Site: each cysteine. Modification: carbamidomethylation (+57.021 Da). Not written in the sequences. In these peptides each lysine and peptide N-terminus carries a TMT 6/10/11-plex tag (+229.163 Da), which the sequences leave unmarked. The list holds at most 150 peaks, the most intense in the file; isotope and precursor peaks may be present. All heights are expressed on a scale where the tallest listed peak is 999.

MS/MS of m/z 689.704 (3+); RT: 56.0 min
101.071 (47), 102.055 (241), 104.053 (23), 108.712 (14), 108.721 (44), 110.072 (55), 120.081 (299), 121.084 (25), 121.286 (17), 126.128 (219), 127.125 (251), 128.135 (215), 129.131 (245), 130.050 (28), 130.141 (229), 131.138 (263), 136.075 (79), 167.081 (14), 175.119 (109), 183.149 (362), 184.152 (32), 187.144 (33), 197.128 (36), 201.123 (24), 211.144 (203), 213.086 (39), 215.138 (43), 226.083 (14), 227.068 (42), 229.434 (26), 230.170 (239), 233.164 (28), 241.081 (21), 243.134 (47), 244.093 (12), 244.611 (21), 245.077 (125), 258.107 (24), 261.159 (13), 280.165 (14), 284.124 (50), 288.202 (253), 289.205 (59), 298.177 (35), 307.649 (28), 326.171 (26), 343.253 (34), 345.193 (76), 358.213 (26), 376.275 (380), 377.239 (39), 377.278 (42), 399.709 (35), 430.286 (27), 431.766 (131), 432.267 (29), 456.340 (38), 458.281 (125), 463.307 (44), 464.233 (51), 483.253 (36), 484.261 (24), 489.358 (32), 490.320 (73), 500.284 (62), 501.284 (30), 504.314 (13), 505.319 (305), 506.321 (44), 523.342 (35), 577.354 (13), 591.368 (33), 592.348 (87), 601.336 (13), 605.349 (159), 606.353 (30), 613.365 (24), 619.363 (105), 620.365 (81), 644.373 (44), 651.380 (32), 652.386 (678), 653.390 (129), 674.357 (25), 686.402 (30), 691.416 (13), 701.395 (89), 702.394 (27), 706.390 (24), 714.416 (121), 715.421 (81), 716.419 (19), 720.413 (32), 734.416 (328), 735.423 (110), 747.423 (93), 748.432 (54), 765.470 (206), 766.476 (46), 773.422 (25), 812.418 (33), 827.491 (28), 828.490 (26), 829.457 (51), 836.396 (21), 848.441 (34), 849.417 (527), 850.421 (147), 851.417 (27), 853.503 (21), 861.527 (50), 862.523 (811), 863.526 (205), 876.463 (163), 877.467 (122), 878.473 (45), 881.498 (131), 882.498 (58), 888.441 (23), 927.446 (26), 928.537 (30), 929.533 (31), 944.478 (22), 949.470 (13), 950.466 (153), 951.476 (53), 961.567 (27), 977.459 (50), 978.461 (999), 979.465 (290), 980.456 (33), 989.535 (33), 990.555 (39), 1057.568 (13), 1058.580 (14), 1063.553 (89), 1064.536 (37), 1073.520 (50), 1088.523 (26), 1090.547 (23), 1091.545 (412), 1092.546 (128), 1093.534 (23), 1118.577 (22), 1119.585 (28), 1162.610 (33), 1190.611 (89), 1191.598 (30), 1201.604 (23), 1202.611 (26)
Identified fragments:
175.119  y1 +R
644.373  y6
701.395  y7 +G
829.457  y8 +Q
944.478  y9 +D
1073.520  y10 +E
343.253  b1 +L
456.340  b2 +I
881.498  b5 +YDF
812.418  y8-NH3
927.446  y9-NH3
464.233  y9-NH3²⁺
853.503  a5
101.071  imm. Q
102.055  imm. E
120.081  imm. F
136.075  imm. Y
230.170  tag ion
126.128  reporter ion
127.125  reporter ion
128.135  reporter ion
129.131  reporter ion
130.141  reporter ion
131.138  reporter ion
121.084  imm. F iso1
702.394  y7 iso1
882.498  b5 iso1
Call: LIYDFIEDQGGLEAVR 0.90
Chemical formula: C91[13C]4H148N21[15N]O29
Bonds covered: 9 of 15
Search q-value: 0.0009
From protein: Actin nucleation-promoting factor WAS (WAS, P42768)
Taxon: Homo sapiens
Neutral mass: 2066.090 Da

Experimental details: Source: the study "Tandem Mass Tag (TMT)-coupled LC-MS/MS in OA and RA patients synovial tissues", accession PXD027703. Sample: Homo sapiens. Digestion of the proteins employed trypsin. Instrument: Q Exactive; fragmentation: HCD.